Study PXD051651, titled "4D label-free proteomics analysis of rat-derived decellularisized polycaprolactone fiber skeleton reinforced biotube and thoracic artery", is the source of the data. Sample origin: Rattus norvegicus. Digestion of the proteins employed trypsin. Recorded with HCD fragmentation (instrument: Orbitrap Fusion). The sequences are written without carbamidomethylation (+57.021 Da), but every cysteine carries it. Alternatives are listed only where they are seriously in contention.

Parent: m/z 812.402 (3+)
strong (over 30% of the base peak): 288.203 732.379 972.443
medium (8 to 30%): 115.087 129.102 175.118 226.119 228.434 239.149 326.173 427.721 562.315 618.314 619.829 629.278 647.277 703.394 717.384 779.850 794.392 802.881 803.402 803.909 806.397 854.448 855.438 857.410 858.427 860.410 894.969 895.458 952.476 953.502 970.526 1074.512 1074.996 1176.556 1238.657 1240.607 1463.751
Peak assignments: [(175.118, "y1"), (288.203, "y2"), (618.314, "y5"), (717.384, "y6"), (854.448, "y7"), (427.721, "y7 2+"), (953.502, "y8"), (562.315, "y10 2+"), (1238.657, "y11"), (619.829, "y11 2+"), (1463.751, "y13"), (732.379, "y13 2+"), (894.969, "y16 2+"), (647.277, "b5"), (857.410, "b7"), (972.443, "b8"), (1074.512, "b19 2+"), (239.149, "b2-H2O"), (629.278, "b5-H2O"), (806.397, "parent-H2O 3+"), (226.119, "int. PQ"), (326.173, "int. PLD")]
Interpretation: KQCETPLDPQN(deam)GIVHVNTDIR
ID confidence: secure
Close rivals: none
Chemical formula: C102H167N31O36S
Backbone bonds with an ion: 11 of 20